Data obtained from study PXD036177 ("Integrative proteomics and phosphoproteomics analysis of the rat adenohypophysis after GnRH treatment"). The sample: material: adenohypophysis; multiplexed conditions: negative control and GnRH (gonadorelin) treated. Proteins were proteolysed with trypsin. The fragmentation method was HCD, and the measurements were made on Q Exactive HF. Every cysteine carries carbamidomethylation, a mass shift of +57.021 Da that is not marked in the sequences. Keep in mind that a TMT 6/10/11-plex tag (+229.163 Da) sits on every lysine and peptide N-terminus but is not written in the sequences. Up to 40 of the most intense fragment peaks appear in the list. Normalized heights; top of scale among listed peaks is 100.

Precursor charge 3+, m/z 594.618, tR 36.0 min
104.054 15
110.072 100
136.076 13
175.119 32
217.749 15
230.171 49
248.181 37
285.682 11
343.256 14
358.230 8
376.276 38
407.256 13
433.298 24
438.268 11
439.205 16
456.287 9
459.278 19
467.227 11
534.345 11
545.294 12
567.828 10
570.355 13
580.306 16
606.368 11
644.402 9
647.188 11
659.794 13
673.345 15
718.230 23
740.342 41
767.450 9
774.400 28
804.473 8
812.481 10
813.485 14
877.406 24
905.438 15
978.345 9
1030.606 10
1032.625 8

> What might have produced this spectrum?
WEQTMHCIYER
Est. probability: 0.99

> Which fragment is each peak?
110.072: imm(H); 230.171: tag ion; 740.342: y5; 175.119: y1; 774.400: b4; 877.406: y6; 439.205: y6^2; 580.306: y4; 104.054: imm(M); 905.438: b5; 673.345: b3; 136.076: imm(Y); 545.294: b2; 467.227: y3

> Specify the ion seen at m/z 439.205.
m/z 439.205: y6^2, the last 6 residues (HCIYER), charge 2+.

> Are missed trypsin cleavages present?
No missed cleavages.

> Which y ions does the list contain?
y1, y3, y4, y5 and y6.